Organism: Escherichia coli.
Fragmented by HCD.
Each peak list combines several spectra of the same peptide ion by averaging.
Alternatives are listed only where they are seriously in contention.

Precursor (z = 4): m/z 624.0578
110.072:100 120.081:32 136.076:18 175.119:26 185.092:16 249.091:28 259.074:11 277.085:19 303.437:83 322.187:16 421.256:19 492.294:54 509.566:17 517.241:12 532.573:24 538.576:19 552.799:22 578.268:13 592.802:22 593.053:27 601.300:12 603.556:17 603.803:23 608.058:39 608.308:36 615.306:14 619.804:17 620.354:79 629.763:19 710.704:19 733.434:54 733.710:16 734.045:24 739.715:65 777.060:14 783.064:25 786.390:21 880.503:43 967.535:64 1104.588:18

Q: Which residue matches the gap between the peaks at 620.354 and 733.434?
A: Peak-to-peak difference 113.080; matches leucine or isoleucine (L/I), residue mass 113.084.

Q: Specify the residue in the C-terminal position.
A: R (arginine).

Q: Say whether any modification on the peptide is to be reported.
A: Yes. To report: oxidation on M1.

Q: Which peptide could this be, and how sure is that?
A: M[Oxidation]ESGHRFDAQTLHSFIQAVFR (near certain, 99%)

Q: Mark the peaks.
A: 175.119 -> y1+, 322.187 -> y2+, 421.256 -> y3+, 492.294 -> y4+, 620.354 -> y5+, 733.434 -> y6+, 880.503 -> y7+, 967.535 -> y8+, 1104.588 -> y9+, 552.799 -> y9++, 710.704 -> y18+++, 739.715 -> y19+++, 277.085 -> b2+, 509.566 -> b13+++, 538.576 -> b14+++, 259.074 -> b2-H2O+, 629.763 -> b11-H2O++, 249.091 -> a2+, 608.058 -> precursor-CH4SO++++, 619.804 -> precursor-NH3++++, 110.072 -> imm H, 120.081 -> imm F, 608.308 -> precursor-CH4SO++++ isotope

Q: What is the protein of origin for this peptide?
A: Hydroxycarboxylate dehydrogenase B (hcxB, P30178), residues 1 to 21.